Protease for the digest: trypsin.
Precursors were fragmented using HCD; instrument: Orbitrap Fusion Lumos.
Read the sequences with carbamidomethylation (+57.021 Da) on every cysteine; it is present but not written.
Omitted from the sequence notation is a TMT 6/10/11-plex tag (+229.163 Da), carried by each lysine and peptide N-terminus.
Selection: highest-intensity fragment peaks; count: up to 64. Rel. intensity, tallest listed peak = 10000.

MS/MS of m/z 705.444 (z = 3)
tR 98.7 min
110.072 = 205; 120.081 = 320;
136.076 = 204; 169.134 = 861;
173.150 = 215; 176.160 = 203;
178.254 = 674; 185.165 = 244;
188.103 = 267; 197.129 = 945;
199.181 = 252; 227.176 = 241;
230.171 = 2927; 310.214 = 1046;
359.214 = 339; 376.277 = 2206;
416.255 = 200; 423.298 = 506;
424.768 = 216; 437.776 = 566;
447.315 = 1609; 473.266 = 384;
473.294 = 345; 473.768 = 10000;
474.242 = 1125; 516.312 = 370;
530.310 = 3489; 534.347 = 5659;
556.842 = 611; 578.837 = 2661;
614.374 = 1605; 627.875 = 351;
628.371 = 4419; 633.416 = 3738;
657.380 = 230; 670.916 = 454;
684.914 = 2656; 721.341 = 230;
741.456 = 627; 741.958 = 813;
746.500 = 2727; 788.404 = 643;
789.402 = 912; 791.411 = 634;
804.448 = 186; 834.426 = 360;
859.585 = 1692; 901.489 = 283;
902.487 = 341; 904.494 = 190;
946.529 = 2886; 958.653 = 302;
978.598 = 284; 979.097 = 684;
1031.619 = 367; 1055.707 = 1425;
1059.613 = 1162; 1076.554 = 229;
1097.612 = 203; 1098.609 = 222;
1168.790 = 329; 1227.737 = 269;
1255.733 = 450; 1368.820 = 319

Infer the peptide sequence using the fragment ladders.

Precursor record: m/z 705.444 | charge 3+ | neutral mass 2113.310 Da.

y ladder as read from the C-terminus, with water plus a proton (19.018) as the base:
y1 376.277: +357.259 = K(+229.16)
y2 447.315: +71.038 = A
y3 534.347: +87.032 = S
y4 633.416: +99.069 = V
y5 746.500: +113.084 = L/I
y6 859.585: +113.085 = L/I
y7 958.653: +99.068 = V
y8 1055.707: +97.054 = P
y9 1168.790: +113.083 = L/I
Gap from the last y ion to MH+: 945.53 = a gap that this step does not resolve

Series: b; read from: N-terminus; start: a proton (1.007):
b1 359.214: +358.207 = E with the terminal +229.16
b2 474.242: +115.028 = D
b4 946.529: +472.287 = tentatively D + K(+229.16), order unknown
b5 1059.613: +113.084 = L/I
b7 1255.733: +196.120 = tentatively P + V, order unknown
b8 1368.820: +113.087 = L/I

The steps fix ED{472.287}LPVLLVSAK, where a mass stands for residues that they leave open. I and L are not distinguished.

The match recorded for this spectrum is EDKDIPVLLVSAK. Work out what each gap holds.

K(tmt)D accounts for the 472.287 gap (calc. 472.285).
The peptide's calculated mass is 2113.297 Da.

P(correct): 0.99
Annotated peaks: internal PV-CO 169.134; internal PV 197.129; internal LL-CO 199.181; internal LL 227.176; intact tag 230.171; internal IPV 310.214; b_1 359.214; y_1 376.277; b_3^2 416.255; internal IPVL 423.298; y_2 447.315; internal DK 473.294; b_4^2 473.768; b_2 474.242; b_5^2 530.310; y_3 534.347; b_6^2 578.837; b_7^2 628.371; y_4 633.416; b_8^2 684.914; b_9^2 741.456; b_9^2 iso1 741.958; y_5 746.500; y_6 859.585; b_4 946.529; y_7 958.653; a_5 1031.619; y_8 1055.707; b_5 1059.613; y_9 1168.790; a_7 1227.737; b_7 1255.733; b_8 1368.820